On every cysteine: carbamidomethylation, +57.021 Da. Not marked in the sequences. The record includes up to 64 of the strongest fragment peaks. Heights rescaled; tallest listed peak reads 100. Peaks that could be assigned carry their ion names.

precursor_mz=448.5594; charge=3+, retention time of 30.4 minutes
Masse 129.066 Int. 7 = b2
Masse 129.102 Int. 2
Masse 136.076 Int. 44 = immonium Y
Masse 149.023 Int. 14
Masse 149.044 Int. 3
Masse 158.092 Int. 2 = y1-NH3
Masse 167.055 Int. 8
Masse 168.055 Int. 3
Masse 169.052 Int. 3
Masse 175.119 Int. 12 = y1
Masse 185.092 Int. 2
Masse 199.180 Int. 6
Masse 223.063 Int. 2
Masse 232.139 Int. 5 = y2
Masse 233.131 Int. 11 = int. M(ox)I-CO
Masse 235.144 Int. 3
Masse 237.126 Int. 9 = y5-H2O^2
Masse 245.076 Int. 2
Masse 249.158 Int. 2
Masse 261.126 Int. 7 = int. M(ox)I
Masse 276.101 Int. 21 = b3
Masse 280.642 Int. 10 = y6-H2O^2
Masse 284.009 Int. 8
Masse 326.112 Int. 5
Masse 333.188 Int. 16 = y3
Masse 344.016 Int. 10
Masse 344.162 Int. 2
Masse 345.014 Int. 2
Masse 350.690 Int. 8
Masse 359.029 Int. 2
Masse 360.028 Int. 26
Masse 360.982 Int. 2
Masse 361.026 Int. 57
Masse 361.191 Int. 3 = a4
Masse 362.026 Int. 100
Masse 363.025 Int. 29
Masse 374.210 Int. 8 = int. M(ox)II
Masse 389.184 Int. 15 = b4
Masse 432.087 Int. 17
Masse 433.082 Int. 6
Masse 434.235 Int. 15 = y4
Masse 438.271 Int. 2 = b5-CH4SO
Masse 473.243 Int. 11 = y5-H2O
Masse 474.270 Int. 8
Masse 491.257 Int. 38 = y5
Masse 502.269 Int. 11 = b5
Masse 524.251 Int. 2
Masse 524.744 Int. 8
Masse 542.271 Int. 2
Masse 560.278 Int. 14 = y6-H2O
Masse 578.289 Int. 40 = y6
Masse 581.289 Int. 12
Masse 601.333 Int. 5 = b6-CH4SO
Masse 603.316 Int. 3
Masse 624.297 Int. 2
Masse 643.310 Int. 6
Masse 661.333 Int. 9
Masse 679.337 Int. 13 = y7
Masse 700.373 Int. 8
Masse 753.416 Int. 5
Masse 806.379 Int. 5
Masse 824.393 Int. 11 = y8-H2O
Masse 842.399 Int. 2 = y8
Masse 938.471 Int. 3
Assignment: GAM(ox)IIYTSGTTGR
Confidence: 99%
Chemical formula: C56H94N16O20S
Theoretical neutral mass: 1342.6551 Da
Matched intensity: 46%
From protein: Malonate--CoA ligase ACSF3, mitochondrial (ACSF3, Q4G176)
Location: 196-208
Order not shown by the fragments: G1-A2

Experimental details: Sample organism: Homo sapiens. The protease used was trypsin. Ion dissociation was performed by HCD.